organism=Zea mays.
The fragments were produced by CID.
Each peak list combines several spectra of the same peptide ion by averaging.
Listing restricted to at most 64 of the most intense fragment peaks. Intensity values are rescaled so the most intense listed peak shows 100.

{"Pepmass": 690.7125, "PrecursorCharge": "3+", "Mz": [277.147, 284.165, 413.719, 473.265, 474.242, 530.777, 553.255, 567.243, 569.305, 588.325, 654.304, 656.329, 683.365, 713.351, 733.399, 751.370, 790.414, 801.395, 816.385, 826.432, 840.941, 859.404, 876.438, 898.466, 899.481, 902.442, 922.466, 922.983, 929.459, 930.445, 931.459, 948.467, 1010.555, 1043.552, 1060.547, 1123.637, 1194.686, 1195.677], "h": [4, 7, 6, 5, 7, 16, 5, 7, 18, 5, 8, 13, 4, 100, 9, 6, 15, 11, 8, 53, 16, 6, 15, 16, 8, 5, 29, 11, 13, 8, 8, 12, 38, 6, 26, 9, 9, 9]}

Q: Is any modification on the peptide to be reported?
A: Yes. Modification(s): deamidation on N6 and deamidation on N16.

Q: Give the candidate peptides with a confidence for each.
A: LLYTNN[Deamidated]GVALLALGSN[Deamidated]AVHK (prob. 95%)

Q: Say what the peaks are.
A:
277.147  int LY
284.165  y2
413.719  y8²⁺
473.265  b4-H2O
569.305  y5
656.329  y6
713.351  y7
733.399  y15²⁺
790.414  y16²⁺
826.432  y8
840.941  y17²⁺
859.404  b8-NH3
876.438  b8
922.466  y18²⁺
922.983  y18²⁺ iso1
929.459  b9-H2O
930.445  b9-NH3
931.459  b9-NH3 iso1
1010.555  y10
1060.547  b10
1123.637  y11
1194.686  y12
1195.677  y12 iso1

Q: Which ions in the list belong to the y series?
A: y2, y5, y6, y7, y8, y10, y11, y12, y15, y16, y17 and y18.